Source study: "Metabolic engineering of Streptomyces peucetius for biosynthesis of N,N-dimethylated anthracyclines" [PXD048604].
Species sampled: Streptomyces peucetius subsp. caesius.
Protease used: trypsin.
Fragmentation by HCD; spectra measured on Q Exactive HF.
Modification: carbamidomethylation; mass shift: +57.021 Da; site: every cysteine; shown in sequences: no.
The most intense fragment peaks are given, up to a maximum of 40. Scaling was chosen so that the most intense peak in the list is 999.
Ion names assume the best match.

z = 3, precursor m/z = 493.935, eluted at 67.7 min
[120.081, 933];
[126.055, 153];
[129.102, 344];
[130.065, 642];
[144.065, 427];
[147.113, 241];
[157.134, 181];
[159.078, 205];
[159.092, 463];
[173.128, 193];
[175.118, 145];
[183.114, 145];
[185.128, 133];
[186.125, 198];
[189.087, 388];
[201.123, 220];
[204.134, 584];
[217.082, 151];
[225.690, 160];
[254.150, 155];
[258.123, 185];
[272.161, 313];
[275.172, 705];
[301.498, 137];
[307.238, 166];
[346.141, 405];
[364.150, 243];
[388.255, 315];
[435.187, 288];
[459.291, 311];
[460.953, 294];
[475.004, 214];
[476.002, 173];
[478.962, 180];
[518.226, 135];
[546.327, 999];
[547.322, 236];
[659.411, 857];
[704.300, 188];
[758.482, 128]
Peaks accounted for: y1 147.113, y2 204.134, y3 275.172, y4 388.255, y5 459.291, y6 546.327, y7 659.411, y8 758.482, b2 217.082, b3 364.150, b4 435.187, y1-H2O 129.102, y2-H2O 186.125, b3-H2O 346.141, b6-H2O 704.300, a2 189.087, int AL-CO 157.134, int SA 159.078, int TV-CO 173.128, int TV-H2O 183.114, int AL 185.128, int TV 201.123, int LSA-H2O 254.150, int AW 258.123, int LSA 272.161, imm(F) 120.081, imm(W) 159.092
Proposed peptide: DTFAWTVLSALAGK
Est. probability: 0.99
Modified residues: none
Calculated mass: 1478.7769 Da
Explained intensity: 76%
Backbone bonds with an ion: 11 of 13
From protein: Anti-sigma regulatory factor (OGH68_24530, A0ABY6IDR0)
Measured neutral mass: 1478.783 Da
Residues the ladder does not order: D1-T2, W5-T6